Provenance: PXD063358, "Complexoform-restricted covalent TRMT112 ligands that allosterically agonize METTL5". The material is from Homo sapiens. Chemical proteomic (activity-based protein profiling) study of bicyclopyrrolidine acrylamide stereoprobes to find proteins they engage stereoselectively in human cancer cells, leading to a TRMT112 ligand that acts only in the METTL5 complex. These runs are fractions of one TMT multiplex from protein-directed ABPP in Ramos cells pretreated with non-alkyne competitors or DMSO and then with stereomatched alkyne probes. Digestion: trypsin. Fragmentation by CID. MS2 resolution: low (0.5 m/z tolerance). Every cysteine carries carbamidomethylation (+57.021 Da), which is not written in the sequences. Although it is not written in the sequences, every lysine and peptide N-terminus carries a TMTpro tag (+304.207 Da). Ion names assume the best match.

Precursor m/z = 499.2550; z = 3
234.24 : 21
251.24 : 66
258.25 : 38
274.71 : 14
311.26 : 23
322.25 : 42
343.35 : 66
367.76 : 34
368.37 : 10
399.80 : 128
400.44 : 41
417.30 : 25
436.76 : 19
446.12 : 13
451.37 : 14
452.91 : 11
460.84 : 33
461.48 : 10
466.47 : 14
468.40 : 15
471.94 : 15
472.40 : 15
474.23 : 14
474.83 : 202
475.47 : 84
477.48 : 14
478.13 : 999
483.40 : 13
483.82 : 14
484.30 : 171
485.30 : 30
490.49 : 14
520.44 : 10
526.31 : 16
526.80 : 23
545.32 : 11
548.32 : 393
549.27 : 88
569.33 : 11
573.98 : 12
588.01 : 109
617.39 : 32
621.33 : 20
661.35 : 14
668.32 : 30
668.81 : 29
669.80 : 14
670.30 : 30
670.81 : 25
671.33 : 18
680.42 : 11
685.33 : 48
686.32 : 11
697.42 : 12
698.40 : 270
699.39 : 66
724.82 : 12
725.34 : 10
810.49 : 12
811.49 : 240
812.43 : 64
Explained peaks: y(2)+ +M[+15.9949]R = 322.25 | y(4)+ +PE = 548.32 | y(5)+ +H = 685.33 | y(5)++ = 343.35 | y(6)++ +I = 399.80 | b(3)+ +YTE = 698.40 | b(4)+ +I = 811.49 | b(5)++ +H = 474.83 | b(7)++ +PE = 588.01 | y(5)-NH3+ = 668.32 | y(4)+ isotope = 549.27 | y(5)+ isotope = 686.32 | b(3)+ isotope = 699.39 | b(4)+ isotope = 812.43
Putative IDs:
1. YTEIHPEM[+15.9949]R (prob. 99%)
PTMs: oxidation on M8
Formula: C59[13C]7H103N15[15N]2O20S
Share of listed intensity explained: 45%
Protein match: ADP-ribosyl cyclase/cyclic ADP-ribose hydrolase 1 (CD38, P28907)